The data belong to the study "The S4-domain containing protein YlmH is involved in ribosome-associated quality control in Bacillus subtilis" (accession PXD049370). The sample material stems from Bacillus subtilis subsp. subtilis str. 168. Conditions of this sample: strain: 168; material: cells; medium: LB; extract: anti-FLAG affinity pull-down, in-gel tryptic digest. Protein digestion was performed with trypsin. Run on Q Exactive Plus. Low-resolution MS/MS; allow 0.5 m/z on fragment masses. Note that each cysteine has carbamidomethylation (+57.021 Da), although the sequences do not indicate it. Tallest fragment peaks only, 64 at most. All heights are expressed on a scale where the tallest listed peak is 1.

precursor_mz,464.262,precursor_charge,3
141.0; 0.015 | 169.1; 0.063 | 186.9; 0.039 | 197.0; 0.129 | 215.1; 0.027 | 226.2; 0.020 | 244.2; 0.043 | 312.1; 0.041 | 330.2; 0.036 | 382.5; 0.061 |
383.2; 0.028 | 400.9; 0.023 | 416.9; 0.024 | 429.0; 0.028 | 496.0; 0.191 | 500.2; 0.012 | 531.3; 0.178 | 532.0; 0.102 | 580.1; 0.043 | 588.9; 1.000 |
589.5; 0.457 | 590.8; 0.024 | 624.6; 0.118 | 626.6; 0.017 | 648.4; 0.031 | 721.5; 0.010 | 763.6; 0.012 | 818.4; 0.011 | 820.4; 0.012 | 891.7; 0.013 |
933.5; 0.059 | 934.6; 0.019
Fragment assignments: 197.0 b2-18, 215.1 b2, 244.2 y2, 312.1 b3-18, 330.2 b3, 382.5 y7^2, 416.9 y13^3, 496.0 y10^2, 500.2 b5, 531.3 y11^2, 588.9 y12^2, 624.6 y13^2
Ranked matches:
1. [Acetyl]-TADAVGAHGIVIPK | 80%